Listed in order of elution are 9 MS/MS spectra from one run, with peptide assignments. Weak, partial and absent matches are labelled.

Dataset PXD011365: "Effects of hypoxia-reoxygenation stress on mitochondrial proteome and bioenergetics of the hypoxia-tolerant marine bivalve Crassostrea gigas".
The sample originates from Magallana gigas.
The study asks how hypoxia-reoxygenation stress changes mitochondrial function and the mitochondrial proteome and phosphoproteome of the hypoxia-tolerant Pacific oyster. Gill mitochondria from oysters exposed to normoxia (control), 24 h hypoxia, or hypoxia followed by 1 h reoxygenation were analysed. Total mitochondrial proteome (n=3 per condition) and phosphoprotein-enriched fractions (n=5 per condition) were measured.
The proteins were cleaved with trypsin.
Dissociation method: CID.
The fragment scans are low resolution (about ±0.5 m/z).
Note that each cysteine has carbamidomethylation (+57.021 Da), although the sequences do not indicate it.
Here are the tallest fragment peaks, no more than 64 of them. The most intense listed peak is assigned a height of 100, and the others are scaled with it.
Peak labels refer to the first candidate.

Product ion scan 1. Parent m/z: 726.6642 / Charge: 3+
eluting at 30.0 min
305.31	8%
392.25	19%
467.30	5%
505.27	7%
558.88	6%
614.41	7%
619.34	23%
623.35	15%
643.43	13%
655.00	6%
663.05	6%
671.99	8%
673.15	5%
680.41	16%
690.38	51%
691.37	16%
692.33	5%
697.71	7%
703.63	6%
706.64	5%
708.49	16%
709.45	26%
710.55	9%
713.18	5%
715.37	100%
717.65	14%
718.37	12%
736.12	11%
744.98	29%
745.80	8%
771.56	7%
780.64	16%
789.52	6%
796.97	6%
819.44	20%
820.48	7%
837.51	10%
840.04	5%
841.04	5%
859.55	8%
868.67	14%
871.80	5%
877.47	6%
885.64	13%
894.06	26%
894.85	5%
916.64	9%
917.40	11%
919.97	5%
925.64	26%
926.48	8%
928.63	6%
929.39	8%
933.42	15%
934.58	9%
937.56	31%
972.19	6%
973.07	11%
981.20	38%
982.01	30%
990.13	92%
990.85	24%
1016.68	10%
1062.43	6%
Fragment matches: nothing assigned
Rank 1: unassigned

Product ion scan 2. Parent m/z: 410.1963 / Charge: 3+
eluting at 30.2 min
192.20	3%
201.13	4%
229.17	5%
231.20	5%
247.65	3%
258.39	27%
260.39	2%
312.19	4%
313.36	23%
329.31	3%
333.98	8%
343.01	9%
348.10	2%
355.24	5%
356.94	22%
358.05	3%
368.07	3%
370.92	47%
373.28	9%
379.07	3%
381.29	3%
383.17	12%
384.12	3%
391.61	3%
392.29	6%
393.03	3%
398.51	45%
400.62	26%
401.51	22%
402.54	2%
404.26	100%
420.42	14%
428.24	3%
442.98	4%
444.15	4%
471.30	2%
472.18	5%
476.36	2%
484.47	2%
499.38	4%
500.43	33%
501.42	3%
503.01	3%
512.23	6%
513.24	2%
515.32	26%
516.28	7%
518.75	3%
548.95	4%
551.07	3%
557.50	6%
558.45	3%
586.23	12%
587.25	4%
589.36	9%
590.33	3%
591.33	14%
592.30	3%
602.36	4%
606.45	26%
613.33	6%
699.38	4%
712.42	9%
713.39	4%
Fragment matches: y2 +HR (312.19) | y3 +A (383.17) | y4 +E (512.23) | y5^2+ +L (313.36) | y6^2+ +D (370.92) | y7^2+ +V (420.42) | y8^2+ +C (500.43) | b5-H2O (586.23) | prec-H2O^3+ (404.26) | y3 M+1 (384.12) | y4 M+1 (513.24) | b5-H2O M+1 (587.25)
Rank 1: QTCVDLEAHR
ID confidence: 0.99
Error: +0.4 ppm
Cleavages seen: 7 of 9

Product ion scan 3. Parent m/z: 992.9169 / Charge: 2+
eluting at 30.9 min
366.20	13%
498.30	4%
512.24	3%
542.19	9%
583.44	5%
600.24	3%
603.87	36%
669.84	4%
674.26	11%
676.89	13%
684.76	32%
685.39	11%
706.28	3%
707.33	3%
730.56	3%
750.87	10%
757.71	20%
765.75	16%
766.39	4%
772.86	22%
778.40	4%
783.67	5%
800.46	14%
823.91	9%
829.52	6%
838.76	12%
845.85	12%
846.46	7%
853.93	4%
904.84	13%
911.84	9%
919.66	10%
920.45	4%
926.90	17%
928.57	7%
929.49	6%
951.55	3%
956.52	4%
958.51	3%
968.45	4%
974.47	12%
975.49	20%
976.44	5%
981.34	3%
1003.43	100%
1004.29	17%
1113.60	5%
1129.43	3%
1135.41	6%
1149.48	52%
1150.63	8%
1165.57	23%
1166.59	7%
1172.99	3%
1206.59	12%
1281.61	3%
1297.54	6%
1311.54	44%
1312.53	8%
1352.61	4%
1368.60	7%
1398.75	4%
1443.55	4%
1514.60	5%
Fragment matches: nothing assigned
Rank 1: no peptide assigned

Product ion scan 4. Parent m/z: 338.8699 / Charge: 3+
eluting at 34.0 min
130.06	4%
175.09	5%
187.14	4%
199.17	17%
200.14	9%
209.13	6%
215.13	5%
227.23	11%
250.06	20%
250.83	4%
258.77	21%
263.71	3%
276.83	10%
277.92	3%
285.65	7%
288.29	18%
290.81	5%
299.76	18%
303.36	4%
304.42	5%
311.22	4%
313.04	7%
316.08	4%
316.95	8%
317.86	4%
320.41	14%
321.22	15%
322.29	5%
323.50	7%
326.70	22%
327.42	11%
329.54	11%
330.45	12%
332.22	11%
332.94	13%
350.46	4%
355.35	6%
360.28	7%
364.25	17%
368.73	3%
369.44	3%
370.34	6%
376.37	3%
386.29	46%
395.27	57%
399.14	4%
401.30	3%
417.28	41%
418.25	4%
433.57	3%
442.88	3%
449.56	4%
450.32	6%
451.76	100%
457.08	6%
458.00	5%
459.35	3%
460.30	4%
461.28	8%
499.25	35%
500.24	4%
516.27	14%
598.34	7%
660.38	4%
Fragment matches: y1 +R (175.09) | y2 +I (288.29) | y3 +E (417.28) | y4 +V (516.27) | y4^2+ (258.77) | b3 +KQL (370.34) | b4 +E (499.25) | b5 +V (598.34) | b5^2+ (299.76) | b6^2+ +E (364.25) | prec-H2O^3+ (332.94) | y3 M+1 (418.25) | b4 M+1 (500.24)
Rank 1: KQLEVEIR
ID confidence: 0.75
Other candidates: other (prob. 0.25)

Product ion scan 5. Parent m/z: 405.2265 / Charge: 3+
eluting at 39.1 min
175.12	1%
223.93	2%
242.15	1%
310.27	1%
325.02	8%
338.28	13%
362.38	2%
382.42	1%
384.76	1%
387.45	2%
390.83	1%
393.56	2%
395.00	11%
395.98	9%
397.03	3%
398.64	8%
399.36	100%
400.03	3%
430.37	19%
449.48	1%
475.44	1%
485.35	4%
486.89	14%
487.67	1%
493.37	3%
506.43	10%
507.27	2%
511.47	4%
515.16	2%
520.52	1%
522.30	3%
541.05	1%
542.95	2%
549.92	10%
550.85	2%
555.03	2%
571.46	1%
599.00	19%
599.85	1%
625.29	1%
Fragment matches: nothing assigned
Rank 1: none found

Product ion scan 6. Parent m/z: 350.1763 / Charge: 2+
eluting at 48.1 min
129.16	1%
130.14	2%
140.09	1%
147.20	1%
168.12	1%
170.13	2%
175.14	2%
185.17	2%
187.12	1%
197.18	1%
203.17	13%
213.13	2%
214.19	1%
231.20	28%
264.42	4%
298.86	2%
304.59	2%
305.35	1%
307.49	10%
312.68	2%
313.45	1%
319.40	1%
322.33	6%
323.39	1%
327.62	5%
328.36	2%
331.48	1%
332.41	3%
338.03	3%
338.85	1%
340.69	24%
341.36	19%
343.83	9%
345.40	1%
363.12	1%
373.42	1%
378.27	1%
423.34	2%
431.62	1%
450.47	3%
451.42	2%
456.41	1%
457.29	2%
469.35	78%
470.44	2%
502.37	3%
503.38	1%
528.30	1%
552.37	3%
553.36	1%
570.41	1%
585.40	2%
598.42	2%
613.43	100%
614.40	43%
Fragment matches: nothing assigned
Rank 1: no peptide assigned

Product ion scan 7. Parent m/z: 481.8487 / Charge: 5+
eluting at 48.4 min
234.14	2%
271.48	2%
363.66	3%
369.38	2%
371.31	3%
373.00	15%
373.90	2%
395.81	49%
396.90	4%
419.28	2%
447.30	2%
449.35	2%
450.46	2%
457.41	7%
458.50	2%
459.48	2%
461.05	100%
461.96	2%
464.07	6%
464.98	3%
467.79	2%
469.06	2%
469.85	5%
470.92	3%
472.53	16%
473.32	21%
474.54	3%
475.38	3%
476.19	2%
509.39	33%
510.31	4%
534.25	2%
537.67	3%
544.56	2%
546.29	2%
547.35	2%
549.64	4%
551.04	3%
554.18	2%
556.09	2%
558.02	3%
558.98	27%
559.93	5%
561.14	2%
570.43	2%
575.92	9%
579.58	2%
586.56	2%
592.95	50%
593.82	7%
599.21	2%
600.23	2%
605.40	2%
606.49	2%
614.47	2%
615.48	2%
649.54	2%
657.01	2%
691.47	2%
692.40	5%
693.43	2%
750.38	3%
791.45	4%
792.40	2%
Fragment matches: nothing assigned
Rank 1: unknown

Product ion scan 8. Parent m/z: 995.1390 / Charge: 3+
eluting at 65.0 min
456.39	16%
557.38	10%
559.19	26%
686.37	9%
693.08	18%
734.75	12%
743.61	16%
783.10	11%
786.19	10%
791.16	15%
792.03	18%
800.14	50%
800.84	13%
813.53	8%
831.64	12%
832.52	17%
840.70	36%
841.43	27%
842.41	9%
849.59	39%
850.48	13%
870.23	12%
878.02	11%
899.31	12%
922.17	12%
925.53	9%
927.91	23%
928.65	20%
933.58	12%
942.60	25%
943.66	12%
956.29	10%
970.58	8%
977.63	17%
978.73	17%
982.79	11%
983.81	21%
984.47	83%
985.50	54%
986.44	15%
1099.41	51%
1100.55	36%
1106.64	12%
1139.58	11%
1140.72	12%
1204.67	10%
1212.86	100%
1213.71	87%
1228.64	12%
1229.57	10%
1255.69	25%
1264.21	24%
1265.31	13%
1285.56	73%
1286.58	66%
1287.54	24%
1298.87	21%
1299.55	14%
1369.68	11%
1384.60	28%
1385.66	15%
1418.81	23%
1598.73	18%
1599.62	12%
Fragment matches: nothing assigned
Rank 1: unknown

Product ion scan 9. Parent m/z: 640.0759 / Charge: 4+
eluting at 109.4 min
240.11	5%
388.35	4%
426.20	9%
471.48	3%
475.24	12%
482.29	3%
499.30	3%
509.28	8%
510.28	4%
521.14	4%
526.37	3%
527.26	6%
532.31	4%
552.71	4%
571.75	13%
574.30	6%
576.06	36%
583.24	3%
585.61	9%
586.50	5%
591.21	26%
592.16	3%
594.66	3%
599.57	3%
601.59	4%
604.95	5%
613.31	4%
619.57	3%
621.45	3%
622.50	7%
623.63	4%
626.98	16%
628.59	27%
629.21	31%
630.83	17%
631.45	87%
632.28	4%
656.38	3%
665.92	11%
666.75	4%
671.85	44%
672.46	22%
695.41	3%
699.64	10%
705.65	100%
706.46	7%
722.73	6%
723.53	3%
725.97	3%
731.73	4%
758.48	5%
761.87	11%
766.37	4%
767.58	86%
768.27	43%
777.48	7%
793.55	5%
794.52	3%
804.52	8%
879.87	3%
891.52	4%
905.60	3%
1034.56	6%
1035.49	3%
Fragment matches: nothing assigned
Rank 1: unassigned